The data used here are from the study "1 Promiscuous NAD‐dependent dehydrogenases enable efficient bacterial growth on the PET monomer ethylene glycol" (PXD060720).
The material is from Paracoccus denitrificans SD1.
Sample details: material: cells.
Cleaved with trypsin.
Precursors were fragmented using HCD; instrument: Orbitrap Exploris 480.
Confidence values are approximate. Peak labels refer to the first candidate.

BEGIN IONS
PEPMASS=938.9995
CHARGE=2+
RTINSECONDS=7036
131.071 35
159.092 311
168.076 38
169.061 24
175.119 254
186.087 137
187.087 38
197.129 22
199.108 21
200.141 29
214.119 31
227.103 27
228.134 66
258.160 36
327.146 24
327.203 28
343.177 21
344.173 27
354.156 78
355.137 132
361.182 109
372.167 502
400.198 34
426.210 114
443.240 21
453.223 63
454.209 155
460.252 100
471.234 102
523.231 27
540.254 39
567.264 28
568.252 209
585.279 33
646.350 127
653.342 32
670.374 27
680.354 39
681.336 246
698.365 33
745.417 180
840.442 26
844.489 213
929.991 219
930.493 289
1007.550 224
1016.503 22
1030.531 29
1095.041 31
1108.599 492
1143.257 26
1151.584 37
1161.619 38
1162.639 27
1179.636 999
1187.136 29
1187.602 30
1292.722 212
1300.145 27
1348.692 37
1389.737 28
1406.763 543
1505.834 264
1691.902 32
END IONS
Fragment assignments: 175.12 (y(1) +R), 361.18 (y(3) +AD), 460.25 (y(4) +V), 646.35 (y(6) +SV), 745.42 (y(7) +V), 844.49 (y(8) +V), 1007.55 (y(9) +Y), 1108.60 (y(10) +T), 1179.64 (y(11) +A), 1292.72 (y(12) +I), 1406.76 (y(13) +N), 1505.83 (y(14) +V), 1691.90 (y(15) +W), 186.09 (b(2) +QG), 372.17 (b(3) +W), 471.23 (b(4) +V), 585.28 (b(5) +N), 698.37 (b(6) +I), 1161.62 (y(11)-H2O), 1389.74 (y(13)-NH3), 168.08 (b(2)-H2O), 169.06 (b(2)-NH3), 354.16 (b(3)-H2O), 355.14 (b(3)-NH3), 453.22 (b(4)-H2O), 454.21 (b(4)-NH3), 567.26 (b(5)-H2O), 568.25 (b(5)-NH3), 680.35 (b(6)-H2O), 681.34 (b(6)-NH3), 344.17 (a(3)), 443.24 (a(4)), 929.99 (precursor-H2O²⁺), 930.49 (precursor-NH3²⁺), 200.14 (int NI-CO), 214.12 (int VN), 228.13 (int NI), 327.20 (int VNI), 343.18 (int GWV), 400.20 (int WVN), 159.09 (imm. W)
Sequences that fit:
#1 QGWVNIATYVVSVVADR: very high
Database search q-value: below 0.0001
Protein match: AIPR protein (Pden_2090, A1B3T8)
Observed mass: 1875.984 Da
Order taken from the database: Q1-G2, S12-V13, A15-D16